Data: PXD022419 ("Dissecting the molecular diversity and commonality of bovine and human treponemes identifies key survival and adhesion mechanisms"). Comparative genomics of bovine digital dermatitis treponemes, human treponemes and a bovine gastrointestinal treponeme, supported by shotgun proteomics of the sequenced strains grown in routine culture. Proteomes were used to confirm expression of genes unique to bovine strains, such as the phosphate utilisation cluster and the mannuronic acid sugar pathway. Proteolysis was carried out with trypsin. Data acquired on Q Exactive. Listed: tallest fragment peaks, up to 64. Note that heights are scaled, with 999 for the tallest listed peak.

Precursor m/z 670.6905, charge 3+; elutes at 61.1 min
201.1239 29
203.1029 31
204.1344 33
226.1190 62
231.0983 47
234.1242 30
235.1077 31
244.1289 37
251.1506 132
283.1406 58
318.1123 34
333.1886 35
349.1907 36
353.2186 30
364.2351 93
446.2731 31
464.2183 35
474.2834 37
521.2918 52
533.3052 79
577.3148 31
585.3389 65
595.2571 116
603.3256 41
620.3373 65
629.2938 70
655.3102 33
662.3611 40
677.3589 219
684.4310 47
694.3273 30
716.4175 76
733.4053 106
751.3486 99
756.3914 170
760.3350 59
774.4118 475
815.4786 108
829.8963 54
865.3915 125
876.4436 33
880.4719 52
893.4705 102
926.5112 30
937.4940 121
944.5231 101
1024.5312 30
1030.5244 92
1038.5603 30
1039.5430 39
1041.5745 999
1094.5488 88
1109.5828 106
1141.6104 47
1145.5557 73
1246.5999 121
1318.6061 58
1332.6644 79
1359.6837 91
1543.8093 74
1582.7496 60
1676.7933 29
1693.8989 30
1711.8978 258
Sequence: LGQPALALTDHGNMFGVLR
Posterior probability: 0.90
Close rivals: n/a
Precursor mass error: -1.0 ppm
Fragment matches: 876.4436 [y8-NH3] | 893.4705 [y8] | 1030.5244 [y9] | 1145.5557 [y10] | 1246.5999 [y11] | 1359.6837 [y12] | 1543.8093 [y14] | 1693.8989 [y16-H2O] | 1711.8978 [y16]
Likely also present: IHLFMGGIGPDGHIAFNEPGSSLASR (4+), giving 251.1506 [b2] | 333.1886 [y3] | 364.2351 [b3] | 446.2731 [y4] | 533.3052 [y5] | 620.3373 [y6] | 677.3589 [y7] | 756.3914 [b7] | 774.4118 [y8]